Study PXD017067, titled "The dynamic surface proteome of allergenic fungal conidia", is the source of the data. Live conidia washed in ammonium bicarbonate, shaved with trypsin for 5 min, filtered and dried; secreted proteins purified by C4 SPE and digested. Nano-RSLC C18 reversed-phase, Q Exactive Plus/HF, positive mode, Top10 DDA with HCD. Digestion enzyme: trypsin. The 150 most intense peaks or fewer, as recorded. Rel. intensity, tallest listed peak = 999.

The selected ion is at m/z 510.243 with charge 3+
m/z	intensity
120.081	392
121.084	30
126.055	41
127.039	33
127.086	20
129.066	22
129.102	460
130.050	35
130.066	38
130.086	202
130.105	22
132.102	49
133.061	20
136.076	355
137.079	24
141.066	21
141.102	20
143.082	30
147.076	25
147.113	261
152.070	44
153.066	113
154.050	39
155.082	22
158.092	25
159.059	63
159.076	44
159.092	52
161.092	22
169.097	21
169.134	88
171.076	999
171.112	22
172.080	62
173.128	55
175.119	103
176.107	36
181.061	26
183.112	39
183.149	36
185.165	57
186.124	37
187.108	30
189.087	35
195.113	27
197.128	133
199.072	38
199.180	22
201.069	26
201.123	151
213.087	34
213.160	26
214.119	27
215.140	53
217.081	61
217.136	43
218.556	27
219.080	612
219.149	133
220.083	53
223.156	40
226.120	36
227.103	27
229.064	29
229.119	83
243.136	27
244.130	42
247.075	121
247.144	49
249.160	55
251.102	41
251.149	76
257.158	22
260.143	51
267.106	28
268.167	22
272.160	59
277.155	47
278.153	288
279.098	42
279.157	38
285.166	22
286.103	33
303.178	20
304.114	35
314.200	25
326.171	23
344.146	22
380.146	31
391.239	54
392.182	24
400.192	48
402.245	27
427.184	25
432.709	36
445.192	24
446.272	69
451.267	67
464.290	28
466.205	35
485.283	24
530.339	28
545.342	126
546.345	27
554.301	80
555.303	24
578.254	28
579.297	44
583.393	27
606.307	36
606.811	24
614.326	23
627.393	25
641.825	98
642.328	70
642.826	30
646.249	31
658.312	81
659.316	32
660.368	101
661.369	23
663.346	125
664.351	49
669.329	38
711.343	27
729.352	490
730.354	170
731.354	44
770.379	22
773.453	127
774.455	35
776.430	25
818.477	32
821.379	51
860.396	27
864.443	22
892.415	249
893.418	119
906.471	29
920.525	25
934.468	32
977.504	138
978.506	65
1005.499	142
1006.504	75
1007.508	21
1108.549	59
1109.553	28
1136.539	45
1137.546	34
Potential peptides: {"DMAGRDLTDYLMK": "99%"}
Chemical formula: C64H105N17O22S2
Theoretical neutral mass: 1527.7062 Da
Precursor neutral mass: 1527.707 Da
Cleavage: one end was not made by the enzyme
Annotation: 147.11 [y(1)+], 278.15 [y(2)+], 391.24 [y(3)+], 554.30 [y(4)+], 669.33 [y(5)+], 770.38 [y(6)+], 606.31 [y(10)++], 641.83 [y(11)++], 247.08 [b(2)+], 860.40 [b(8)+], 129.10 [y(1)-H2O+], 130.09 [y(1)-NH3+], 260.14 [y(2)-H2O+], 229.06 [b(2)-H2O+], 219.08 [a(2)+], 285.17 [int(AGR)], 380.15 [int(TDY)], 392.18 [int(DYL)], 400.19 [int(AGRD)], 445.19 [int(DLTD)], 136.08 [Imm-Y], 137.08 [Imm-Y 13C], 220.08 [a(2)+ 13C], 279.16 [y(2)+ 13C], 555.30 [y(4)+ 13C], 606.81 [y(10)++ 13C], 642.33 [y(11)++ 13C], 642.83 [y(11)++ 13C2]